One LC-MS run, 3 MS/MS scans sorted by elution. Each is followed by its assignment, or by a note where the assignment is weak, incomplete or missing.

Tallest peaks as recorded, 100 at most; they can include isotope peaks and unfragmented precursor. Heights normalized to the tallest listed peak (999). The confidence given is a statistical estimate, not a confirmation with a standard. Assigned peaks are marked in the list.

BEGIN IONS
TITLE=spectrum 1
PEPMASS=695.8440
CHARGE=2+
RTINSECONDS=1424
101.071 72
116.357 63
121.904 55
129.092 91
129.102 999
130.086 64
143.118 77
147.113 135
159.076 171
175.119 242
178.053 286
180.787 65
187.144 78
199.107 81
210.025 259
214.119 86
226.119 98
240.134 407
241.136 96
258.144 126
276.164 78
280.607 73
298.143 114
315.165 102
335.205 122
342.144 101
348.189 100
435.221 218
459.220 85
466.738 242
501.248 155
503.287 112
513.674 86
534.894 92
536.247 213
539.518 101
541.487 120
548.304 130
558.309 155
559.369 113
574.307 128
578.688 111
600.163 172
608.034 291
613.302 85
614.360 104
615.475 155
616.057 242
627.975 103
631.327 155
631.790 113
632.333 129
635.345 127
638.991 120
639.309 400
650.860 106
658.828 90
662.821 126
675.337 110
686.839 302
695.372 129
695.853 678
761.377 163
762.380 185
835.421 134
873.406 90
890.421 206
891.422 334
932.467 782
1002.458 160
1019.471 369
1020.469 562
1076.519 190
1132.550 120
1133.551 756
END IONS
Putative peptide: unassigned
Precursor neutral mass: 1389.673 Da

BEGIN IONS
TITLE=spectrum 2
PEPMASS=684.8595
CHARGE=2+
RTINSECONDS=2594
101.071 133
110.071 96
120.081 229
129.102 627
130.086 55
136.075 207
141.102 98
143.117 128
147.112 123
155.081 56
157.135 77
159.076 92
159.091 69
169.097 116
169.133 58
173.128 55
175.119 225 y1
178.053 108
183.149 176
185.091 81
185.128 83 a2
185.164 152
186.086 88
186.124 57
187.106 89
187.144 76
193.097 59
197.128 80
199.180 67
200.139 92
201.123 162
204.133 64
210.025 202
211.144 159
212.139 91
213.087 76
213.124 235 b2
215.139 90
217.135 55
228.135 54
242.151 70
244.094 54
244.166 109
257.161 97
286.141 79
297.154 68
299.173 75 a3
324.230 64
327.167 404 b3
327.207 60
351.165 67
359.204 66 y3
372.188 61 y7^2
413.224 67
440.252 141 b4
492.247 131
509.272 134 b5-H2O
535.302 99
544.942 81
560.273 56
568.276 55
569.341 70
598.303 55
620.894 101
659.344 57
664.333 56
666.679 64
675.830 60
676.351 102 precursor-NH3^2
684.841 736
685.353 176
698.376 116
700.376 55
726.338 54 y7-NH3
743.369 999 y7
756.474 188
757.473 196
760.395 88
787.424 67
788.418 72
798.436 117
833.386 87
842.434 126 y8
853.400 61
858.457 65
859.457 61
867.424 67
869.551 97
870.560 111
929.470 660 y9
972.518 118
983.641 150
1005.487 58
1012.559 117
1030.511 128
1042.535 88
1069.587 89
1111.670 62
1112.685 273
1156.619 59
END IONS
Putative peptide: [+27.9949]-LANISVPASESPR
Conf.: 85%
Formula: C58H97N17O21; Theoretical neutral mass: 1367.7045 Da; Mass error: -0.0 ppm; Precursor neutral mass: 1367.704 Da

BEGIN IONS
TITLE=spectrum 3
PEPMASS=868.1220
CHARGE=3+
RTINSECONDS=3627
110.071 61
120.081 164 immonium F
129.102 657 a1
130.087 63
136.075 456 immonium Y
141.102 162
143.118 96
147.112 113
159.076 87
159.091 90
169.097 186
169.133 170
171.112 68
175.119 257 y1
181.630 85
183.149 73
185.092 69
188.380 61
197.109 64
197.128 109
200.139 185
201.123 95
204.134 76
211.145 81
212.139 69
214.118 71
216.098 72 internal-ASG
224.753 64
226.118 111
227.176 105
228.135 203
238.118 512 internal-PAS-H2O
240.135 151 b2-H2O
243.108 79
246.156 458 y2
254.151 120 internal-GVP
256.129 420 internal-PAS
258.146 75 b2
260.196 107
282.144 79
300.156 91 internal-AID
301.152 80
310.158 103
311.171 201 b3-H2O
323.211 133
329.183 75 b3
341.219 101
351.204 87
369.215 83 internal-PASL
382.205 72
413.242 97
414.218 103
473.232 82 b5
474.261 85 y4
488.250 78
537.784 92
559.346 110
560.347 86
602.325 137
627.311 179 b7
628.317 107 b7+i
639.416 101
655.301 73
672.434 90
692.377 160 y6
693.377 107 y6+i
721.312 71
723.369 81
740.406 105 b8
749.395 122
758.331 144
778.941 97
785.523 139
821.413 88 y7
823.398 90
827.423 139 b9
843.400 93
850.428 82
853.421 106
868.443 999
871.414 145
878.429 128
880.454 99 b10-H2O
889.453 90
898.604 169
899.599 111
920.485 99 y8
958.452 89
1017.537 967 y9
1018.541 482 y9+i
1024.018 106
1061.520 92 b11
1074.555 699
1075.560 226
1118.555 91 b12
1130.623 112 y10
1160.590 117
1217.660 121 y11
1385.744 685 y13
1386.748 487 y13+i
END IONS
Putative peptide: [+57.0215]-VTASGPGLSAYGVPASLPVEFAIDAR
Conf.: 70%
Precursor neutral mass: 2601.344 Da

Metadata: In terms of species, the sample is from Mus musculus. Enzyme: trypsin. Peptides were fragmented with HCD and the spectra were recorded on Orbitrap Eclipse.